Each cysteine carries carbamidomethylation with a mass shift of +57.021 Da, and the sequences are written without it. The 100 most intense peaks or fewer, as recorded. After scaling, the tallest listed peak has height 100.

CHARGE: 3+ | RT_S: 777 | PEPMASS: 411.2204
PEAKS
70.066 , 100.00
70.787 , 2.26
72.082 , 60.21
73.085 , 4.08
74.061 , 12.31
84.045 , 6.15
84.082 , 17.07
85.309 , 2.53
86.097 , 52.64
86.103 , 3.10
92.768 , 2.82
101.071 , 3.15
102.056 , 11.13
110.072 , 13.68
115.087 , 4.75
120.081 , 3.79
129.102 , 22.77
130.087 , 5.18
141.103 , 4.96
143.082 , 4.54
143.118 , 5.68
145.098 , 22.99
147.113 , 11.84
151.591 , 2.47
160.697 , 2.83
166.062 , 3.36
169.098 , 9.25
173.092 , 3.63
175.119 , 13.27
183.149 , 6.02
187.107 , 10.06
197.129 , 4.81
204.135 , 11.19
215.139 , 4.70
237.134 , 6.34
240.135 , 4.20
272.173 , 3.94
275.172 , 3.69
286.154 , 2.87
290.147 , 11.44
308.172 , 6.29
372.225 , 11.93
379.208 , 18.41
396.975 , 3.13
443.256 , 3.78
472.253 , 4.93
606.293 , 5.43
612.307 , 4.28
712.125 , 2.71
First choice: VHAAPPSEAPAGK (99%)
PTMs: none
Explained intensity: 66%
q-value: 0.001
Organism: Felis catus
Observed mass: 1230.639 Da
Interpreted peaks:
147.113: y1
74.061: y1++
204.135: y2
275.172: y3
372.225: y4
237.134: b2
308.172: b3
379.208: b4
129.102: y1-H2O
130.087: y1-NH3
187.107: y2-NH3
115.087: int AA-CO
141.103: int AP-CO
143.082: int AA
169.098: int AP
240.135: int AAP
70.066: immonium P
72.082: immonium V
84.045: immonium E-H2O
84.082: immonium K-NH3
102.056: immonium E
110.072: immonium H
73.085: immonium V iso1

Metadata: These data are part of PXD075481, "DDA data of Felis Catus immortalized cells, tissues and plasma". The analysed material came from Felis catus. The sample: material: brain tissue; health: healthy. The protease used was trypsin. Setup: Q Exactive HF, HCD.